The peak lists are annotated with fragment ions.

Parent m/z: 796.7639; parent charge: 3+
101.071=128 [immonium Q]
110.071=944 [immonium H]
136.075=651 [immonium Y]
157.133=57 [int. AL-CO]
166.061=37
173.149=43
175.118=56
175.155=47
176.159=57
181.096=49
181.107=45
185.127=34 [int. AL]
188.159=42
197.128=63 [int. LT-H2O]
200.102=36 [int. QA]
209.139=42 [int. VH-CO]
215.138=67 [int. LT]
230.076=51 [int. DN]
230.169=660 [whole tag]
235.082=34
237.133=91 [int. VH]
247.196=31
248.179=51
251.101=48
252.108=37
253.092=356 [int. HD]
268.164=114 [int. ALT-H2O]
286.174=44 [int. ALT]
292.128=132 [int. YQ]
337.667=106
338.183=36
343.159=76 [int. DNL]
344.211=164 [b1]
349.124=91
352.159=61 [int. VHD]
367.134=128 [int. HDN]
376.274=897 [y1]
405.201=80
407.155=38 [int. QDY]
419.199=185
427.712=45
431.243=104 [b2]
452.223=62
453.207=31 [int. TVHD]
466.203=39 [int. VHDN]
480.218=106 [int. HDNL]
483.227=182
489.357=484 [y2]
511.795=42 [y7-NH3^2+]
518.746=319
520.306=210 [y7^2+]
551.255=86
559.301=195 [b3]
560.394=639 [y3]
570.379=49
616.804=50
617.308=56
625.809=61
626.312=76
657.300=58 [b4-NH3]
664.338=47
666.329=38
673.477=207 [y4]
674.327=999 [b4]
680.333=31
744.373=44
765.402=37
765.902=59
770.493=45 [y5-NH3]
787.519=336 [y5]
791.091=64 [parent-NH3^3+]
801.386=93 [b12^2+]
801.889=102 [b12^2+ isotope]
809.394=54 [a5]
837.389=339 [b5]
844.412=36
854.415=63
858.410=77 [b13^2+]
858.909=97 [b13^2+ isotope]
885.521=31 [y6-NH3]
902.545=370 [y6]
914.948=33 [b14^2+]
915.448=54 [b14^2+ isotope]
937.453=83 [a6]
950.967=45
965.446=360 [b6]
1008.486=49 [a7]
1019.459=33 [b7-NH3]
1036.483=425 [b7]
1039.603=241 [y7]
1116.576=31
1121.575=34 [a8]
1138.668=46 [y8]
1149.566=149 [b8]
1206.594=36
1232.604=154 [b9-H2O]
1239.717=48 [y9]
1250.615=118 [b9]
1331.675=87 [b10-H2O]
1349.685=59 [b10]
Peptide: [+229.1629]-NSQDYQALTVHDNLAIK[+229.1629] 99%
PTMs: a TMT 6/10/11-plex tag on the N-terminus and a TMT 6/10/11-plex tag on K17 | Elemental formula: C99[13C]8H172N26[15N]2O33 | Monoisotopic mass: 2387.2851 Da | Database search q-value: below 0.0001 | From protein: Non-SMC condensin I complex, subunit G (Ncapg, E9PWG6) | Location: 815-831 | Neutral mass: 2387.270 Da | Stretches of unproven order: none

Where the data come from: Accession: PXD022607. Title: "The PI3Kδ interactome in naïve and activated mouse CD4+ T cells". Source species: Mus musculus. Experimental condition: material: CD4+ T cell blasts; extract: streptavidin affinity purification; mixed: p110δ-AviTag vs control pull-down, unstimulated vs TCR-stimulated. The peptides come from proteins digested with trypsin. Fragmentation: HCD; instrument: Q Exactive Plus.